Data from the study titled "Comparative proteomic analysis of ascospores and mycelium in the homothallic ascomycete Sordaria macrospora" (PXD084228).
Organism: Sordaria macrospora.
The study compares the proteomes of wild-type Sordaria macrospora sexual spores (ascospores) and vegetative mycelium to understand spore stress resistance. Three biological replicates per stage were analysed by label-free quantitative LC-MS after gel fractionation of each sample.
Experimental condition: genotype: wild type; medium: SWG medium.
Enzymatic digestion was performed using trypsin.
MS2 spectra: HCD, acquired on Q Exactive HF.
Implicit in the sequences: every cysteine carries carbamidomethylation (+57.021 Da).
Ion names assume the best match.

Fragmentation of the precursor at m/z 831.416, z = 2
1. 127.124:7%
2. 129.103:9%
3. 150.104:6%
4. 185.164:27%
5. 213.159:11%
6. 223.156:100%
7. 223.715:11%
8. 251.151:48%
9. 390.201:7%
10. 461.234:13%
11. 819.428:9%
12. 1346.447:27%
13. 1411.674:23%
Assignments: 129.103 [y_1-H2O], 223.156 [a_2], 251.151 [b_2], 390.201 [y_3], 461.234 [y_4], 819.428 [y_8], 1411.674 [y_13]
Suggested sequence: HISEYNVTSAVANEK
Assignment confidence: probable, 90%
Calculated monoisotopic mass: 1660.8057 Da
Matched intensity: 70%
Cleavages seen: 4 of 14
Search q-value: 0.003
Source protein: C-1-tetrahydrofolate synthase, cytoplasmic (SMACR_06300, A0A8S9A023)
Order not shown by the fragments: H1-I2, S3-V7, T8-V11, N13-K15